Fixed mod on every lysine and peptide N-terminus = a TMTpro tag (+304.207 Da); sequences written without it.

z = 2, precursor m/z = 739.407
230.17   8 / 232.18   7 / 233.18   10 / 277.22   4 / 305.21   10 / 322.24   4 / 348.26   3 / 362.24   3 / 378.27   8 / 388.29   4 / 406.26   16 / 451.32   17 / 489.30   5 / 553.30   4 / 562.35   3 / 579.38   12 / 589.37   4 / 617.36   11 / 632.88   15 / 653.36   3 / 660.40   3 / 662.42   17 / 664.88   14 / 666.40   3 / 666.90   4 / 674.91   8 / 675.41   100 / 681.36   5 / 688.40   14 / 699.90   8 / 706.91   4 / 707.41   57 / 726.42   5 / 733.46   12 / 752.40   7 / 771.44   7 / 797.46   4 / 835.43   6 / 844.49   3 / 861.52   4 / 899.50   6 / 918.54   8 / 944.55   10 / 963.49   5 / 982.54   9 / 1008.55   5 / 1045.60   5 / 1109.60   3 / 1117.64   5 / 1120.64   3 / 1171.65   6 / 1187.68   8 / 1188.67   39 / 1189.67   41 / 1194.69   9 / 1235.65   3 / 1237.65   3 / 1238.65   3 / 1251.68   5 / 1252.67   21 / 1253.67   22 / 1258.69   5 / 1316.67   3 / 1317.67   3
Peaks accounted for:
- intact tag, 305.21
- a1, 378.27
- b1, 406.26
- y1, 451.32
- b2-CH4SO, 489.30
- b2, 553.30
- y2-NH3, 562.35
- y2, 579.38
- b3-CH4SO, 617.36
- a3, 653.36
- y3-CH4SO, 662.42
- b3, 681.36
- b4-CH4SO, 688.40
- parent-CH4SO 2+, 707.41
- y3, 726.42
- y4-CH4SO, 733.46
- b4, 752.40
- y4, 797.46
- b5-CH4SO, 835.43
- y5-CH4SO, 861.52
- b6-CH4SO, 963.49
- y6-CH4SO, 1008.55
Best candidate: TM[Oxidation]QAM[Oxidation]QK
Est. probability: 90%
Mods: oxidation on M2 and oxidation on M5
Explained intensity: 34%
Backbone bonds with an ion: 6 of 6
Source protein: Alpha-actinin-2 (Actn2, Q9JI91)
Residues: 312-318
Organism: Mus musculus

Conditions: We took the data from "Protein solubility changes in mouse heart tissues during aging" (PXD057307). The sample under study is from Mus musculus. Conditions of this sample: material: heart tissue; fraction: 31. For digestion, trypsin was used. Setup: Q Exactive HF, HCD.